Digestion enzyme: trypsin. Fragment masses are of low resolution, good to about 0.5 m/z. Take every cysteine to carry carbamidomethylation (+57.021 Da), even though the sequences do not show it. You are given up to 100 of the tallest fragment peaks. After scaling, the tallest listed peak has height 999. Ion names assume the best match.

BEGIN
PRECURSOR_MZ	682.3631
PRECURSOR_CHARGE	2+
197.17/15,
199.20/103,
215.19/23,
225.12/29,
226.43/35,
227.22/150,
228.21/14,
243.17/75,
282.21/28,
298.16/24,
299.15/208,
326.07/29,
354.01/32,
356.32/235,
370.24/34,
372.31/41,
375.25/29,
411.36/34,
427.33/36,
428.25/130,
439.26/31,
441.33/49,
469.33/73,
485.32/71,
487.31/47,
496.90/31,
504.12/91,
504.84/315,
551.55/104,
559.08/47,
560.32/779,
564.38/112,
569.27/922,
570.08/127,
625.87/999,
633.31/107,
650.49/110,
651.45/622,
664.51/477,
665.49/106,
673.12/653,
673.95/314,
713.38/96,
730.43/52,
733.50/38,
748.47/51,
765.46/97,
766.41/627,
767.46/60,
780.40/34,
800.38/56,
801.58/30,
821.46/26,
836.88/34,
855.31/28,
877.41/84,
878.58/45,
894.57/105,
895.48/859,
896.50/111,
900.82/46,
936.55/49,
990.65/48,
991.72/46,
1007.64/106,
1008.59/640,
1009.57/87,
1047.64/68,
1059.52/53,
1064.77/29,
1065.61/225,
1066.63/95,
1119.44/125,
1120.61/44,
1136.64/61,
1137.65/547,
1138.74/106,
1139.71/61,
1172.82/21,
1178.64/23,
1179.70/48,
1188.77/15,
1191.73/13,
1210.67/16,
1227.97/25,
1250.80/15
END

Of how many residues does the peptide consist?
The peptide is 11 residues long.

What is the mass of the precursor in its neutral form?
Mass (neutral) 1362.712 Da, computed as (m/z − 1.00728) × 2.

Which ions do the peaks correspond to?
299.15 [y_2 +NR[Label:13C(6)15N(4)]]; 428.25 [y_3 +E]; 564.38 [y_4 +K[Label:13C(6)15N(2)]]; 651.45 [y_5 +S]; 766.41 [y_6 +D]; 895.48 [y_7 +E]; 1008.59 [y_8 +L]; 504.84 [y_8(2+)]; 1137.65 [y_9 +E]; 569.27 [y_9(2+)]; 625.87 [y_10(2+) +L]; 227.22 [b_2 +IL]; 356.32 [b_3 +E]; 469.33 [b_4 +L]; 713.38 [b_6 +ED]; 800.38 [b_7 +S]; 936.55 [b_8 +K[Label:13C(6)15N(2)]]; 1065.61 [b_9 +E]; 1179.70 [b_10 +N]; 282.21 [y_2-NH3]; 633.31 [y_5-H2O]; 748.47 [y_6-H2O]; 877.41 [y_7-H2O]; 1047.64 [b_9-H2O]; 199.20 [a_2]; 441.33 [a_4]; 673.12 [precursor-H2O(2+)]; 767.46 [y_6 M+1]; 878.58 [y_7-H2O M+1]; 896.50 [y_7 M+1]; 1009.57 [y_8 M+1]; 1066.63 [b_9 M+1]; 1138.74 [y_9 M+1]

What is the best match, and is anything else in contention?
- ILELEDSK[Label:13C(6)15N(2)]ENR[Label:13C(6)15N(4)] | 99%